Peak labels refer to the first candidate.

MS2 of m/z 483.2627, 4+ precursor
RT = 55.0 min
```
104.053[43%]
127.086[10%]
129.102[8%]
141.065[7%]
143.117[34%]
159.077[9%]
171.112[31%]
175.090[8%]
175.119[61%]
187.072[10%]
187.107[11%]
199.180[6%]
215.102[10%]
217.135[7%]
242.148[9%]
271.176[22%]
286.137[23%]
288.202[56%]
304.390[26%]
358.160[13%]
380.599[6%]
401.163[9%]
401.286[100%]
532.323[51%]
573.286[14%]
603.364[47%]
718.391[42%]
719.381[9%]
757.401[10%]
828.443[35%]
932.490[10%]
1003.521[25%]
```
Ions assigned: 175.119 = y1 +R, 288.202 = y2 +I, 401.286 = y3 +I, 532.323 = y4 +M, 603.364 = y5 +A, 718.391 = y6 +D, 932.490 = y8 +DV, 1003.521 = y9 +A, 573.286 = b5, 757.401 = b7 +LA, 828.443 = b8 +A, 271.176 = y2-NH3, 143.117 = int AV-CO, 159.077 = int AD-CO, 171.112 = int AV, 187.072 = int AD, 187.107 = int DV-CO, 215.102 = int DV, 242.148 = int AAV, 286.137 = int VAD, 358.160 = int DEL, 401.163 = int ADVD, 104.053 = imm M
Peptide call: SKDELLAAVADVDAMIIR (0.99)
Mods: none
Elemental formula: C83H144N22O28S
Monoisotopic mass: 1929.0241 Da
Precursor error: -1.3 ppm
Explained intensity: 89%
Backbone bonds with an ion: 11 of 17
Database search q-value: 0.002

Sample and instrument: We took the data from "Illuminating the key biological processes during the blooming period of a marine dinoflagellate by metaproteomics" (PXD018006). The sample under study is from Prorocentrum donghaiense. Proteins were cut into peptides with trypsin. Fragment spectra were generated by HCD and measured on Q Exactive HF.